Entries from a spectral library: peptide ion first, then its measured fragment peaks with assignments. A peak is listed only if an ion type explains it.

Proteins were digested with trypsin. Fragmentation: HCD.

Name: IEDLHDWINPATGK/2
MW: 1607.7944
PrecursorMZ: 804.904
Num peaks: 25
110.07 238 imm. H
129.10 240 y1-18
147.11 308 y1
200.14 419 IN-28 internal
204.13 665 y2
215.14 171 a2
228.14 436 IN internal
305.18 939 y3
358.16 902 b3
473.27 999 y5
568.78 268 b9^2
569.79 844 y10^2
587.32 434 y6
608.31 392 b5
626.33 438 y11^2
700.39 447 y7
723.33 650 b6
748.36 343 y13^2
886.47 493 y8
909.40 622 b7
1001.49 894 y9
1022.48 555 b8
1136.54 799 b9
1138.55 742 y10
1304.63 275 b11
Confidence: very strong, 99%